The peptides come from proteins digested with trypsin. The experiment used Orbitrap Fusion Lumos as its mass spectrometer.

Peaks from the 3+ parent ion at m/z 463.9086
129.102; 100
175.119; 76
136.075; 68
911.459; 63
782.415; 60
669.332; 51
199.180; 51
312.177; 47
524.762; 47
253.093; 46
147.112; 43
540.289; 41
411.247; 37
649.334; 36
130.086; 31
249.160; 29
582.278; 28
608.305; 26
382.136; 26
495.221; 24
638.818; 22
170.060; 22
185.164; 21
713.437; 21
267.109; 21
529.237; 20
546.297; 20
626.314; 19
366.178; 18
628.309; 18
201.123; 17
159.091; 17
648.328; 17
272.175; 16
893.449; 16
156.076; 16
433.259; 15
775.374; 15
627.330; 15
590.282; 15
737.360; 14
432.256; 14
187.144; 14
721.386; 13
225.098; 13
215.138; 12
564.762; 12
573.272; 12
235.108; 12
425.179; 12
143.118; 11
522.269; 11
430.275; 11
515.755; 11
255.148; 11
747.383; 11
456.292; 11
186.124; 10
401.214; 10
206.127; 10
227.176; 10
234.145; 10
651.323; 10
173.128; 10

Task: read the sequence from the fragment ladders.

The neutral mass is 1388.704 Da for the 3+ precursor at m/z 463.9086.

Beginning at water plus a proton (19.018), read the y ions from the C-terminus:
y1 175.119: +156.101 = R
y2 312.177: +137.058 = H
y3 411.247: +99.070 = V
y4 540.289: +129.042 = E
y5 669.332: +129.043 = E
y6 782.415: +113.083 = L/I
y7 911.459: +129.044 = E
Last y ion to MH+: 478.25 = a gap, left open

b-ion ladder, read starting at the N-terminus, from a single proton (1.007):
b2 227.176: +226.169 = possibly L/I + L/I
b 608.305: +381.129 = a gap, left open
b 721.386: +113.081 = L/I

The complement of y 911.459 lies 252.08 from b 227.176: possibly D + H

These steps get as far as [gap 226.169][gap 252.08]ELEEVHR, leaving the gaps open. L is written for L/I.

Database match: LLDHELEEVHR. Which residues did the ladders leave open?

LL weighs 226.168, for the gap of 226.169.
DH weighs 252.086, for the gap of 252.08.
Whole peptide: calculated 1388.705 Da, measured 1388.704.

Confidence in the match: 99%
Fragment annotation: 175.12 y1, 312.18 y2, 411.25 y3, 206.13 y3 2+, 540.29 y4, 669.33 y5, 782.42 y6, 911.46 y7, 524.76 y8 2+, 582.28 y9 2+, 638.82 y10 2+, 227.18 b2, 608.31 b5, 721.39 b6, 651.32 y5-H2O, 893.45 y7-H2O, 515.76 y8-H2O 2+, 573.27 y9-H2O 2+, 199.18 a2, 225.10 DH-CO internal, 253.09 DH internal, 267.11 HE internal, 366.18 LDH internal, 382.14 DHE internal, 495.22 LDHE internal